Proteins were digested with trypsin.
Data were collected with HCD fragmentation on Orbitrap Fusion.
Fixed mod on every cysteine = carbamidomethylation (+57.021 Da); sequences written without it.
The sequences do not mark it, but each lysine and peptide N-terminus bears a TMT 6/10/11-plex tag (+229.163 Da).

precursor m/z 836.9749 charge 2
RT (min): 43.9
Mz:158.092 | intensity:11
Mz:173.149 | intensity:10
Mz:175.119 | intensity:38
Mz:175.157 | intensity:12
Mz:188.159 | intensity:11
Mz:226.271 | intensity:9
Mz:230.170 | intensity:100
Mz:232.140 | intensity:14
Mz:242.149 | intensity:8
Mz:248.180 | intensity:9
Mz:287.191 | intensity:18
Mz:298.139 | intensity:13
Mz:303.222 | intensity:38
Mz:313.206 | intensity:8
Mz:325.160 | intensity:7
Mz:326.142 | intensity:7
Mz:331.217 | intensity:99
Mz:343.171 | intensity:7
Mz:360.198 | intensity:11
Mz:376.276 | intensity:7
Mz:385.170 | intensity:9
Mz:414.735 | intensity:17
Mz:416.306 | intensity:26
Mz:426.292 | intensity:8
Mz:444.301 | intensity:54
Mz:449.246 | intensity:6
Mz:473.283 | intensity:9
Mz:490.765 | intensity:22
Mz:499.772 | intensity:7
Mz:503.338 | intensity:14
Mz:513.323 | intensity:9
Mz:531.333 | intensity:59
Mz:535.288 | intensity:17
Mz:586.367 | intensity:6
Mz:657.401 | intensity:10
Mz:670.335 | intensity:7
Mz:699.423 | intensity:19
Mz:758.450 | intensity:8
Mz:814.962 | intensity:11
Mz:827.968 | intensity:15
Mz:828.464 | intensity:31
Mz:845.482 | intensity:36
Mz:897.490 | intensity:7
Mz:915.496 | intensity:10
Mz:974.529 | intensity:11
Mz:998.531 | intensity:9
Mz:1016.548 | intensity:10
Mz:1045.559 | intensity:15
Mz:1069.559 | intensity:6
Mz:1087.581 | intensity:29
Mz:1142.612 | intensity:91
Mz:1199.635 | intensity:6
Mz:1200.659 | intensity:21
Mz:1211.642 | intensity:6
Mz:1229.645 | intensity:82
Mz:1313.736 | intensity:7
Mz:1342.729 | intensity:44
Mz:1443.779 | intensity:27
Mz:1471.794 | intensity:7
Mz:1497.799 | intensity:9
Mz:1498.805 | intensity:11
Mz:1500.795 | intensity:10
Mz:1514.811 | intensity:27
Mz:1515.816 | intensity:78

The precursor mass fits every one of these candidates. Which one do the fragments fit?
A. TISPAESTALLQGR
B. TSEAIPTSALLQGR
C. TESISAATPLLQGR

A
Count of matched b and y ions: 23 for A, 15 for B and 11 for C.

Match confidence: firm, 99%
Fragment assignments: 158.092 y1-NH3, 175.119 y1, 230.170 cleaved tag, 232.140 y2, 242.149 internal LQ, 298.139 internal PAE, 303.222 a1, 331.217 b1, 343.171 y3-NH3, 360.198 y3, 385.170 internal SPAE, 414.735 y8-NH3 2+, 416.306 a2, 426.292 b2-H2O, 444.301 b2, 473.283 y4, 503.338 a3, 513.323 b3-H2O, 531.333 b3, 586.367 y5, 657.401 y6, 699.423 b5, 758.450 y7, 827.968 precursor-H2O 2+, 828.464 b6, 845.482 y8, 897.490 b7-H2O, 915.496 b7, 974.529 y9, 998.531 b8-H2O, 1016.548 b8, 1045.559 y10, 1087.581 b9, 1142.612 y11, 1200.659 b10, 1211.642 y12-H2O, 1229.645 y12, 1313.736 b11, 1342.729 y13